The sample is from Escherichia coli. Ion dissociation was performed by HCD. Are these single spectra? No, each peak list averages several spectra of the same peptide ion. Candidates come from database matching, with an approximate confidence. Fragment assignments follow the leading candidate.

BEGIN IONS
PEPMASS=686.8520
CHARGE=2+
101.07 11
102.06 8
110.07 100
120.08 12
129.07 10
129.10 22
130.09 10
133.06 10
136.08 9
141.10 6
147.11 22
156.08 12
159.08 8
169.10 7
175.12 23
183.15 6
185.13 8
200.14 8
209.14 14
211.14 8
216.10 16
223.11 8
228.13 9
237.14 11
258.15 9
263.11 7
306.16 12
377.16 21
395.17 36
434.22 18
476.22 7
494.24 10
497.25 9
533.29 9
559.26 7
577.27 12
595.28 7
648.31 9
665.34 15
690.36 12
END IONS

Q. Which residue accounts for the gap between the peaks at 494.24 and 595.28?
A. The step is 101.04; threonine (T) has residue mass 101.05 and matches it.

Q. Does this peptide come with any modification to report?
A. No.

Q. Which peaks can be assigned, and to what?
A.
- 110.07: H immonium
- 395.17: b3
- 377.16: b3-H2O
- 434.22: PAHQ internal
- 665.34: y6
- 209.14: HV-CO internal
- 577.27: b5-H2O
- 306.16: PAH internal
- 690.36: b6-H2O
- 101.07: Q immonium
- 237.14: HV internal
- 494.24: b4
- 133.06: y1
- 533.29: PAHQV internal
- 497.25: y4
- 648.31: y6-NH3
- 228.13: QV internal
- 200.14: QV-CO internal
- 211.14: IP internal
- 102.06: a1
- 595.28: b5
- 476.22: b4-H2O
- 169.10: PA internal
- 183.15: IP-CO internal
- 141.10: PA-CO internal

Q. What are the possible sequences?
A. {"EQHVTIPAHQVN": "99%"}

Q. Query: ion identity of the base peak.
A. The peak at m/z 110.07 is the ion H immonium, which here means the immonium ion of histidine.

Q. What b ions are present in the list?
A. b3, b4 and b5.

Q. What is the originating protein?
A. Glutamine synthetase (glnA, P0A9C5), residues 29 to 40.

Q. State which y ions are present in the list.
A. y1, y4 and y6.